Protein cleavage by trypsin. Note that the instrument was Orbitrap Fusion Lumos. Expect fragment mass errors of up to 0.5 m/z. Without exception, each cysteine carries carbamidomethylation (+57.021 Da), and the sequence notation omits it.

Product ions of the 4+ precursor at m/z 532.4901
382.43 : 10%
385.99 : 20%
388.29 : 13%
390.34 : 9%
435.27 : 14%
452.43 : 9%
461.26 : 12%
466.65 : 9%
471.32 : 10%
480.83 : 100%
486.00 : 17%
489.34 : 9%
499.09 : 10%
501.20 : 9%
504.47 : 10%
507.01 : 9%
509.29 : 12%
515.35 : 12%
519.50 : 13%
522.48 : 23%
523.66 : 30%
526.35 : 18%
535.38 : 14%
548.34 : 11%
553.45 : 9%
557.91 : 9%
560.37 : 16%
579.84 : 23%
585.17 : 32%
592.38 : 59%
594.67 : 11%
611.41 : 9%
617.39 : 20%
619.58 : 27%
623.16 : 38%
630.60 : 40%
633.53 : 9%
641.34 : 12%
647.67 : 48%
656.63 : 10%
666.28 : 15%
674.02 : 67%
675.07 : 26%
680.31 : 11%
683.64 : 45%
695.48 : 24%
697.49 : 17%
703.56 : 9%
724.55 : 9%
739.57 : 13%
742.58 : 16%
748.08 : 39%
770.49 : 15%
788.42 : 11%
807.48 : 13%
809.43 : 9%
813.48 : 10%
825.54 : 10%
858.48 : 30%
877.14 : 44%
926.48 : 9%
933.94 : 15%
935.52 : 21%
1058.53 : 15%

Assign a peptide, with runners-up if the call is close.
NPHGCNTSTDGKYFICAGK
Est. probability: 0.99

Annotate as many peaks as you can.
435.27 y4, 522.48 y9²⁺, 548.34 y5, 579.84 y10²⁺, 630.60 y11²⁺, 674.02 y12²⁺, 680.31 b6, 695.48 y6, 724.55 y13²⁺, 858.48 y7